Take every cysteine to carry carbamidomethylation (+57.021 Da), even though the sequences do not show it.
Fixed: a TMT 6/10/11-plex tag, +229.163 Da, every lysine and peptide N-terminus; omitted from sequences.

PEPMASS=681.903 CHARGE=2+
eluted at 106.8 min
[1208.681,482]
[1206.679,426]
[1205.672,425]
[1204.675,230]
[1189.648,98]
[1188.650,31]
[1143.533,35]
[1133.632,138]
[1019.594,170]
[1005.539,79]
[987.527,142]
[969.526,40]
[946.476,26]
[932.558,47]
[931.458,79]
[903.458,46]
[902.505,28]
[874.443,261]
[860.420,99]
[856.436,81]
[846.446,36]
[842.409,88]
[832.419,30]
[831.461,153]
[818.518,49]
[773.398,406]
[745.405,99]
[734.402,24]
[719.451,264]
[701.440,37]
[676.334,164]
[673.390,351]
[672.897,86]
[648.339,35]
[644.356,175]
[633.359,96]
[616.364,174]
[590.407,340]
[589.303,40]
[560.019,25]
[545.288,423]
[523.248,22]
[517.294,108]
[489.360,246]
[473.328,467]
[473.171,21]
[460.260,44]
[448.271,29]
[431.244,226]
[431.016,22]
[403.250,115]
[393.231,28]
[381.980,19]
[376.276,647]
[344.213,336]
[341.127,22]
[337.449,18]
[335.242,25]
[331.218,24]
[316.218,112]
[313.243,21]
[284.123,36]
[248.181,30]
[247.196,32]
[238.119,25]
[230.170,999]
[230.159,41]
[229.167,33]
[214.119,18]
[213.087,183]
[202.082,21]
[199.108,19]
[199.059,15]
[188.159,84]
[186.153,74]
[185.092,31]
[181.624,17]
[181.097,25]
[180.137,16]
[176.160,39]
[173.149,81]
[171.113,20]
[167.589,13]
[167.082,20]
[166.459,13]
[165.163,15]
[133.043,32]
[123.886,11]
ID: NSNVETLK
ID confidence: confident
Theoretical neutral mass: 1361.7920 Da
Share of listed intensity explained: 57%
Backbone bonds with an ion: 7 of 7
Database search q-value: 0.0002
Organism: Homo sapiens
Neutral mass: 1361.791 Da
Peak labels: 202.082 is int. SN; 214.119 is int. NV; 230.170 is tag ion; 316.218 is a1; 344.213 is b1; 376.276 is y1; 403.250 is a2; 431.244 is b2; 489.360 is y2; 517.294 is a3; 545.288 is b3; 590.407 is y3; 616.364 is a4; 644.356 is b4; 672.897 is parent-H2O++; 673.390 is parent-NH3++; 701.440 is y4-H2O; 719.451 is y4; 745.405 is a5; 773.398 is b5; 818.518 is y5; 846.446 is a6; 856.436 is b6-H2O; 874.443 is b6; 932.558 is y6; 969.526 is b7-H2O; 987.527 is b7; 1019.594 is y7
Likely co-fragmented peptide: TEESPSAPDAPTCPK (3+), giving 460.260 is b2; 473.328 is y2; 589.303 is b3; 633.359 is y3; 676.334 is b4; 734.402 is y4; 831.461 is y5; 860.420 is b6; 931.458 is b7; 1143.533 is b9

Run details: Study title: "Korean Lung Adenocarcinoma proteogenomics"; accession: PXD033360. Sample from Homo sapiens. The sample: material: lung tissue; clinical group: never-smoker lung adenocarcinoma without EGFR or ALK alteration; extract: tryptic peptides, high-pH reversed-phase fraction, global proteome; fraction: 13. Enzyme: trypsin. Fragment spectra were generated by HCD and measured on Q Exactive.